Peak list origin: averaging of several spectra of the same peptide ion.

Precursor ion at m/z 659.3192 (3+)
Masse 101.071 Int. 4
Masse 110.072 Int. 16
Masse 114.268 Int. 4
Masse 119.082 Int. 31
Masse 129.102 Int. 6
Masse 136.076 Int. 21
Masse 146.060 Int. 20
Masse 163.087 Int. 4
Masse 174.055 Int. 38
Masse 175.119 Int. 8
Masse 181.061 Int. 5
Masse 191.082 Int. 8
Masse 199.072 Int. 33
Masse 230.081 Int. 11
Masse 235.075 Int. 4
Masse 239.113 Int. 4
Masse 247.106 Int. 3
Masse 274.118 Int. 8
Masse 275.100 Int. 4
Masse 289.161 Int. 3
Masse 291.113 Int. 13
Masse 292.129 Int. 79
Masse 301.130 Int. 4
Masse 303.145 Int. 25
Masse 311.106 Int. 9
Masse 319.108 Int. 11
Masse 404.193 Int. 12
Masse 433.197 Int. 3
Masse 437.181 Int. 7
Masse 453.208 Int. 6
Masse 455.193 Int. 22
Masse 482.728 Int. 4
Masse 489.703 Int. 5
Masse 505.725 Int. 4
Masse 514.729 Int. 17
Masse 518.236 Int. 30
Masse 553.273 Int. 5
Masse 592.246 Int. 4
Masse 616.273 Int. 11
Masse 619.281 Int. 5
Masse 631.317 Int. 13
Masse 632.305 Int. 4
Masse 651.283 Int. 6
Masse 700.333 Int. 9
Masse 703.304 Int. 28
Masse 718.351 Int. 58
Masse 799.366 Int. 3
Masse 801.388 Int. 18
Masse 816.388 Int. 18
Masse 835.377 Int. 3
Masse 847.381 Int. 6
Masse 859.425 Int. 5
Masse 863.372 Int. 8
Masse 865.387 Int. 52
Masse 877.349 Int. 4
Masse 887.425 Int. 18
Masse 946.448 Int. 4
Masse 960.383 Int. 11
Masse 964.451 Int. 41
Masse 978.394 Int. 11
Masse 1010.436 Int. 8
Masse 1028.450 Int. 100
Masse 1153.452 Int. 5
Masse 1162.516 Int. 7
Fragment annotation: 136.076 -> Imm-Y | 175.119 -> y1+ | 235.075 -> b2+ | 289.161 -> y2+ | 404.193 -> y3+ | 632.305 -> y5+ | 859.425 -> y7+
Best candidate: M(+15.99)STYVDYKINLLDDNR - strong
Mods: oxidation on M1
Calculated monoisotopic mass: 1974.9357 Da
Share of listed intensity explained: 6%
Stretches of unproven order: M1-S2, T3-I9, N10-L11, L12-D13

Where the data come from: Sample source (organism): Escherichia coli. Precursor fragmentation: HCD.